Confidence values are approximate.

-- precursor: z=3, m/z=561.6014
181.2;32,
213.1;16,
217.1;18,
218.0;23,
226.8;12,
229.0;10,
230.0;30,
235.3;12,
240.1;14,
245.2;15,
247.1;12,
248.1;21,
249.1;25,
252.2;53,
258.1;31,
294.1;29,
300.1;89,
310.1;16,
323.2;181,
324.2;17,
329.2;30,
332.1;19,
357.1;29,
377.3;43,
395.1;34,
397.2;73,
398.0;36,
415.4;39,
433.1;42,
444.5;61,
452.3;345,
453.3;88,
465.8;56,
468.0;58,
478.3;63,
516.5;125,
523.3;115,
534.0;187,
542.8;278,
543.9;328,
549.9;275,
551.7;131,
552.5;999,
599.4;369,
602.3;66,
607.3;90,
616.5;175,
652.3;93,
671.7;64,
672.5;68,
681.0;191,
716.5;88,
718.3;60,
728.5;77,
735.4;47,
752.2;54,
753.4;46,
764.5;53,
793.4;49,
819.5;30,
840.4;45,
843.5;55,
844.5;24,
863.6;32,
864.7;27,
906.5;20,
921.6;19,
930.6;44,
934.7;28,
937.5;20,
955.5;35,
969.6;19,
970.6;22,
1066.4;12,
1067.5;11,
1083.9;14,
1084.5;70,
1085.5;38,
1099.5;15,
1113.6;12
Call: DK[Label:2H(4)]FQETSDEFEAAR[Label:13C(6)] (0.99)
Formula: C65[13C]6H101[2H]4N19O28; Calculated mass: 1681.7829 Da; Mass error: -0.3 ppm; Backbone bonds with an ion: 12 of 13; Species: Homo sapiens; Residues the ladder does not order: D1-K2
Matched peaks:
599.4 y5+
452.3 y4+
542.8 b9++
681.0 b11++
534.0 b9-H2O++
323.2 y3+
616.5 b10++
516.5 y9++
523.3 b4+
652.3 b5+
607.3 b10-H2O++
300.1 y5++
453.3 y4+ iso1
716.5 b12++
728.5 y6+
1084.5 b9+
478.3 b8++
718.3 y12++
465.8 y8++
843.5 y7+
252.2 y2+
735.4 b6-H2O+
840.4 b7+
930.6 y8+
1085.5 b9+ iso1
955.5 b8+
395.1 b3+
181.2 y1+
844.5 y7+ iso1
248.1 b2+

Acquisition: The sample under study is from Homo sapiens. Experimental condition: strain: Flp-In T-REx 293; material: cells; time: 3 h induction. Protease for the digest: trypsin. MS/MS acquired on LTQ Orbitrap Elite. Expect fragment mass errors of up to 0.5 m/z.